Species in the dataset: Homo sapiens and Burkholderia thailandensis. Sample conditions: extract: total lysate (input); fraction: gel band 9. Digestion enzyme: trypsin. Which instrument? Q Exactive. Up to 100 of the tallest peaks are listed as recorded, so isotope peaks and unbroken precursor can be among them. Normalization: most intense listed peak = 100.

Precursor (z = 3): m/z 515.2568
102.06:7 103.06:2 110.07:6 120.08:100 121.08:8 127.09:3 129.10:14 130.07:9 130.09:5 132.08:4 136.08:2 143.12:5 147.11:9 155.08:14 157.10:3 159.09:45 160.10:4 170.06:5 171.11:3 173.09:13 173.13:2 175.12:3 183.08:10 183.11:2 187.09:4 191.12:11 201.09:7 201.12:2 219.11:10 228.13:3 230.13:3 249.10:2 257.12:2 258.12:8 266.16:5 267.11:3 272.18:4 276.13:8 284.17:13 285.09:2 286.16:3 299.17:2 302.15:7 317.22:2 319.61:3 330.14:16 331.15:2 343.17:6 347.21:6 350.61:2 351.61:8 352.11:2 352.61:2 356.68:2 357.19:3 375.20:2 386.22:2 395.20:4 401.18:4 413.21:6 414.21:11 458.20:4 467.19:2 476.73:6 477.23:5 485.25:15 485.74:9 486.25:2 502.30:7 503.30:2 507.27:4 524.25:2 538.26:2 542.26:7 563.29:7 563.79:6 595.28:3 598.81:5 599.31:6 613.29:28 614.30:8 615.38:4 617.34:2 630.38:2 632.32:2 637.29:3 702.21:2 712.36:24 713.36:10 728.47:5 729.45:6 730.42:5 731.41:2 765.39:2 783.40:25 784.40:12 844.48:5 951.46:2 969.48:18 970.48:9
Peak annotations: Imm-F at 120.08, Imm-W at 159.09, y5+ at 613.29, y7+ at 783.40, y6+ at 712.36, y8+ at 969.48, b3-H2O+ at 330.14, y8++ at 485.25, y1-H2O+ at 129.10, a2+ at 173.09, y2+ at 284.17, y7+ M+1 at 784.40, AF-CO internal at 191.12, AGVW internal at 414.21, b2-H2O+ at 183.08, y6+ M+1 at 713.36, AF internal at 219.11, y1+ at 147.11, y8++ M+1 at 485.74, y8+ M+1 at 970.48, FAG internal at 276.13, Imm-F M+1 at 121.08, WA internal at 258.12, y5+ M+1 at 614.30, y10++ at 563.29, b2+ at 201.09, y4+ at 542.26, a1+ at 102.06, Imm-H at 110.07, y10++ M+1 at 563.79, y3+ at 413.21, GVW internal at 343.17, y11++ M+1 at 599.31, y8-NH3++ at 476.73, y11++ at 598.81, y8-NH3++ M+1 at 477.23, y2-H2O+ at 266.16, AV-CO internal at 143.12, y1-NH3+ at 130.09, b5-H2O+ at 458.20, Imm-W M+1 at 160.10, y3-H2O+ at 395.20, b4-H2O+ at 401.18, AV internal at 171.11, GV internal at 157.10, AGV internal at 228.13, WA-CO internal at 230.13, VWA internal at 357.19, EH internal at 267.11, y5-H2O+ at 595.28, VW internal at 286.16, b3-H2O+ M+1 at 331.15, y6++ at 356.68, AEEH internal at 467.19, EH-H2O internal at 249.10, y4-H2O+ at 524.25, y7-H2O+ at 765.39, FAGV internal at 375.20, y8++ M+2 at 486.25, y8-H2O+ at 951.46
Sequences that fit:
* EAFAGVWAVAEEHK (prob. 99%)
Elemental formula: C71H102N18O21 | Monoisotopic mass: 1542.7467 Da | Error: +1.2 ppm | Explained intensity: 80% | Bonds covered: 11 of 13 | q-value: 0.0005 | From protein: Glutamate dehydrogenase (C7S16_2121, A0AAW9D256) | Residues: 395-408 | Protein's organism: Burkholderia thailandensis | Observed mass: 1542.749 Da | Stretches of unproven order: E1-A2, G5-V6